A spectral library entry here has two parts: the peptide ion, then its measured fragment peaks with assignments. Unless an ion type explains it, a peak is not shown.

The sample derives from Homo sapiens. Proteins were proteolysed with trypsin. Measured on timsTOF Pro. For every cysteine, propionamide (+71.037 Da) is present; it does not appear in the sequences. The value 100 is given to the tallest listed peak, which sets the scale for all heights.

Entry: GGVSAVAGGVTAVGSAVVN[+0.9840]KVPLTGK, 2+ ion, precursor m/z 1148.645
305.18 33 y3
453.24 29 b6-H2O
515.32 100 y5
524.29 13 b7-H2O
542.29 26 b7
599.31 18 b8
614.38 14 y6
656.34 52 b9
742.49 22 y7
755.40 50 b10
849.49 14 y18^2
878.01 15 y19^2
913.54 37 y20^2
927.48 22 b12
954.06 21 y21-H2O^2
956.59 42 y9
963.05 12 y21^2
1008.55 11 b13-H2O
1042.09 37 y23^2
1083.57 14 b14
1369.82 11 y14
Match probability: 0.98

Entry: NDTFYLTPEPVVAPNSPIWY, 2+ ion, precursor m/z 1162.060
368.16 21 y2
397.22 26 internal PIW
481.25 18 y3
509.27 23 internal PNSPI
578.30 47 y4
641.26 35 b5
665.33 35 y5
737.31 47 b6-NH3
754.33 36 b6
827.39 30 a7
855.40 100 b7
859.41 18 y7-NH3
876.43 48 y7
947.47 32 y8
1242.64 42 y11
Match probability: 0.99

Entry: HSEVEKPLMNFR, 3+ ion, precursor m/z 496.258
240.13 5 internal EK-H2O
258.15 4 internal EK
316.15 5 internal SEV
336.13 7 b3-H2O
339.24 3 internal KPL
354.14 17 b3
389.21 15 y6^2
404.20 5 b7^2
419.20 5 y3-NH3
425.21 8 a4
435.19 4 b4-H2O
436.23 18 y3
453.21 24 b4
490.25 4 prec-H2O^3
564.24 5 b5-H2O
567.27 65 y4
582.26 23 b5
680.36 44 y5
692.33 6 b6-H2O
710.35 8 b6
760.38 9 y6-NH3
777.41 100 y6
905.51 9 y7
1034.54 8 y8
Match probability: 0.99